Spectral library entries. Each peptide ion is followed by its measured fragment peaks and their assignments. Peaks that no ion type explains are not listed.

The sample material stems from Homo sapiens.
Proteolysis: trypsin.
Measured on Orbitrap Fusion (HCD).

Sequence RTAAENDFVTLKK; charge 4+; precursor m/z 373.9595
<peaks>
120.081[49%] imm F
129.102[61%] y1-H2O
130.086[14%] y1-NH3
147.113[23%] y1
173.092[4%] internal TA
173.128[10%] internal VT-CO
187.144[12%] internal TL-CO
201.123[6%] internal VT
202.082[8%] internal ND-CO
215.138[5%] internal TL
219.149[9%] internal FV-CO
230.077[9%] internal ND
230.161[7%] a2
235.107[19%] internal DF-CO
240.145[5%] b2-H2O
242.186[10%] internal LK
245.173[7%] y4^2+
247.144[4%] internal FV
257.197[6%] y2-H2O
258.156[23%] b2
263.102[8%] internal DF
275.207[30%] y2
301.198[41%] a3
329.192[100%] b3
348.191[4%] internal FVT
368.241[6%] y6^2+
372.235[49%] a4
377.145[6%] internal NDF
388.291[11%] y3
400.229[95%] b4
425.754[5%] y7^2+
482.775[5%] y8^2+
489.338[48%] y4
501.277[12%] a5
529.272[20%] b5
588.406[30%] y5
735.474[13%] y6
850.500[9%] y7
</peaks>
Probability correct: 0.99

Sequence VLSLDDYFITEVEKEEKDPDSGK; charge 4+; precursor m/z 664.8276
<peaks>
120.080[34%] imm F
129.102[11%] y1-H2O
136.075[37%] imm Y
147.112[7%] y1
173.128[58%] internal LS-CO
183.112[7%] internal LS-H2O
185.164[100%] a2
201.123[44%] internal LS
213.159[46%] b2
215.139[7%] internal IT
229.118[9%] internal LD
233.164[6%] internal FI-CO
261.159[6%] internal FI
291.166[11%] y3
316.150[9%] internal SLD
503.246[30%] y5
618.273[8%] y6
680.836[9%] y12^2+
745.358[16%] y13^2+
786.373[7%] y20^3+
795.878[40%] y14^2+
815.383[30%] y21^3+
852.426[30%] y15^2+
853.077[12%] y22^3+
925.955[35%] y16^2+
1007.485[19%] y17^2+
1065.000[20%] y18^2+
1114.010[7%] y19-NH3^2+
1122.512[59%] y19^2+
</peaks>
Probability correct: 0.99

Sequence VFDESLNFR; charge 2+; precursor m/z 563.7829
<peaks>
120.081[36%] imm F
173.128[8%] internal SL-CO
175.119[8%] y1
201.123[14%] internal SL
219.149[44%] a2
235.107[5%] internal FD-CO
245.076[3%] internal DE
247.144[14%] b2
263.103[3%] internal FD
362.170[7%] b3
436.230[6%] y3
514.246[5%] y8^2+
549.313[7%] y4
636.345[21%] y5
747.378[3%] y6-H2O
765.387[23%] y6
862.403[6%] y7-H2O
880.413[100%] y7
1027.480[27%] y8
</peaks>
Probability correct: 0.99

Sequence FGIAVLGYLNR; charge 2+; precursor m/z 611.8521
<peaks>
120.080[34%] imm F
136.075[12%] imm Y
143.117[6%] internal GI-CO
171.112[6%] internal GI
175.118[11%] y1
185.128[5%] internal IA
205.097[11%] b2
242.149[10%] internal GIA
284.196[5%] internal IAV
289.161[4%] y2
290.185[4%] a3
318.180[30%] b3
341.216[6%] internal GIAV
361.221[5%] a4
389.217[25%] b4
402.244[5%] y3
460.290[12%] a5
488.285[13%] b5
565.307[10%] y4
573.373[4%] a6
601.370[4%] b6
602.845[4%] parent-H2O^2+
622.328[92%] y5
735.412[100%] y6
834.480[55%] y7
905.517[72%] y8
1018.601[6%] y9
1075.621[11%] y10
</peaks>
Probability correct: 0.99

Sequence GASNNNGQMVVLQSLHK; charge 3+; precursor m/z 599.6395
<peaks>
110.071[16%] imm H
129.065[28%] b2
129.102[33%] y1-H2O
130.086[15%] y1-NH3
147.113[20%] y1
216.097[14%] b3
284.171[17%] y2
363.218[15%] y6^2+
484.286[20%] y4
620.347[23%] y11^2+
677.366[18%] y12^2+
725.429[66%] y6
726.276[14%] b8-NH3
734.388[28%] y13^2+
743.309[12%] b8
782.898[12%] y14-NH3^2+
824.497[100%] y7
826.416[12%] y15-NH3^2+
834.926[19%] y15^2+
857.321[13%] b9-NH3
874.348[12%] b9
923.567[35%] y8
1054.605[27%] y9
</peaks>
Probability correct: 0.99